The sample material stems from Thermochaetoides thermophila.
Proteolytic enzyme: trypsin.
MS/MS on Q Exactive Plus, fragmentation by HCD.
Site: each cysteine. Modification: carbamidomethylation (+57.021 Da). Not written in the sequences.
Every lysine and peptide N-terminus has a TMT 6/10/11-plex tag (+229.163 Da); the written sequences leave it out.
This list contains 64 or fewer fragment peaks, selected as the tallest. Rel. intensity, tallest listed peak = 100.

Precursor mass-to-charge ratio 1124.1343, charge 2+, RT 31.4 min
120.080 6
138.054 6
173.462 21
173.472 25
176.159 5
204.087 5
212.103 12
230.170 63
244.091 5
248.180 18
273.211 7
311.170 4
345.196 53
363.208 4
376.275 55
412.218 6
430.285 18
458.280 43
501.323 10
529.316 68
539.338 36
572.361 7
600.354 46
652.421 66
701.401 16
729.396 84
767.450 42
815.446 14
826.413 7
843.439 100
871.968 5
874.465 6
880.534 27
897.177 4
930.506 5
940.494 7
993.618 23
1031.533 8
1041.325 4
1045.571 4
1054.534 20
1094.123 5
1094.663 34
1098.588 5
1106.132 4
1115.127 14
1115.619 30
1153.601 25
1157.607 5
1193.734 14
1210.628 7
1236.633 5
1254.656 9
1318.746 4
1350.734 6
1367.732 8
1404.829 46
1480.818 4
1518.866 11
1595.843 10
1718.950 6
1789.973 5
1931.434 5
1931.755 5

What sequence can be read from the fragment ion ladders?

From precursor m/z 1124.1343 and charge 2+, the neutral mass comes to 2246.254 Da.

y fragments, read from the C-terminus, starting with one water and one proton (19.018):
y1 376.275: +357.257 = K(+229.16)
y2 539.338: +163.063 = Y
y3 652.421: +113.083 = L/I
y4 767.450: +115.029 = D
y5 880.534: +113.084 = L/I
y6 993.618: +113.084 = L/I
y7 1094.663: +101.045 = T
y8 1193.734: +99.071 = V
y10 1404.829: +211.095 = a gap, perhaps N + P
y11 1518.866: +114.037 = N
y13 1718.950: +200.084 = a gap, perhaps A + E
y14 1789.973: +71.023 = A
MH+ - last y ion: 457.29 = a gap, perhaps D + L/I, or E + V, after taking off the terminal +229.16

From the N-terminus, the b series, with one proton (1.007) as its origin:
b1 345.196: +344.189 = D with the terminal +229.16
b2 458.280: +113.084 = L/I
b3 529.316: +71.036 = A
b4 600.354: +71.038 = A
b5 729.396: +129.042 = E
b6 843.439: +114.043 = N
b7 940.494: +97.055 = P
b8 1054.534: +114.040 = N
b9 1153.601: +99.067 = V
b10 1254.656: +101.055 = T
b11 1367.732: +113.076 = L/I
b12 1480.818: +113.086 = L/I
b13 1595.843: +115.025 = D
Subtracting water and the last b ion from MH+: 633.41 = a stretch of undetermined residues

It matches DIAAENPNVTLIDLYK, which is 2246.256 Da by calculation. The steps do not tell L from I, so the letters chosen there are not shown by the ladders.

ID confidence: secure
Fragment annotation: 212.10 internal NP, 230.17 whole tag, 244.09 internal EN, 311.17 internal PNV, 345.20 b(1), 376.28 y(1), 412.22 internal PNVT, 430.29 a(2), 458.28 b(2), 501.32 a(3), 529.32 b(3), 539.34 y(2), 572.36 a(4), 600.35 b(4), 652.42 y(3), 701.40 a(5), 729.40 b(5), 767.45 y(4), 815.45 a(6), 826.41 b(6)-17, 843.44 b(6), 880.53 y(5), 940.49 b(7), 993.62 y(6), 1054.53 b(8), 1094.66 y(7), 1115.13 precursor-18(2+), 1115.62 precursor-17(2+), 1153.60 b(9), 1193.73 y(8), 1236.63 b(10)-18, 1254.66 b(10), 1367.73 b(11), 1404.83 y(10), 1480.82 b(12), 1518.87 y(11), 1595.84 b(13), 1718.95 y(13), 1789.97 y(14)